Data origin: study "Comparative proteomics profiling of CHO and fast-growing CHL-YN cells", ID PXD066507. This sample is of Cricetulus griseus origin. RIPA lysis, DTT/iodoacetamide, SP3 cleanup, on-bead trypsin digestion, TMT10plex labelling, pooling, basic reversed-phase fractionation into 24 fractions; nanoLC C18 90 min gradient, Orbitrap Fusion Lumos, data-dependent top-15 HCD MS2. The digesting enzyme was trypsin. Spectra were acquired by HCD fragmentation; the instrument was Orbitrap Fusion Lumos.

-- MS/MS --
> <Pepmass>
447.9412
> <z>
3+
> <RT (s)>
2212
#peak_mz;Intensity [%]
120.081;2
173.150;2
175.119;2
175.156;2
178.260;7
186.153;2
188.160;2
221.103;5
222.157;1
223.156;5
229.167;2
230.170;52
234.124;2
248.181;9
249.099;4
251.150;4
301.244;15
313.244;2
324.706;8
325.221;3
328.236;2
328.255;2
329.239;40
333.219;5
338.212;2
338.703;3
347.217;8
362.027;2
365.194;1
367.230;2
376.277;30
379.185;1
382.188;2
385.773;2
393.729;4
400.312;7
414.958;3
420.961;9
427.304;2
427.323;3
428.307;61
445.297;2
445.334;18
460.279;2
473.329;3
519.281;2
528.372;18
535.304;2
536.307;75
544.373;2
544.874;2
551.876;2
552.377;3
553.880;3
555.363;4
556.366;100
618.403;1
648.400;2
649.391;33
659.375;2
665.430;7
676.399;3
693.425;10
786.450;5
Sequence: (tmt)-VVQHLC(cam)K(tmt)
Confidence in the match: 99%
PTMs: a TMT 6/10/11-plex tag on the N-terminus, carbamidomethylation on C6 and a TMT 6/10/11-plex tag on K7; Formula: C54[13C]8H106N14[15N]2O14S; Mass error: +1.0 ppm; Intensity explained: 78%; From protein: Protein THEM6 (Them6, G3I916); Organism: Cricetulus griseus
Ions assigned: 376.277 is y1, 536.307 is y2, 649.391 is y3, 786.450 is y4, 393.729 is y4++, 329.239 is b1, 428.307 is b2, 556.366 is b3, 693.425 is b4, 347.217 is b4++, 519.281 is y2-NH3, 676.399 is b4-NH3, 338.212 is b4-H2O++, 338.703 is b4-NH3++, 301.244 is a1, 400.312 is a2, 528.372 is a3, 665.430 is a4, 223.156 is int HL-CO, 251.150 is int HL, 365.194 is int VQH, 230.170 is intact tag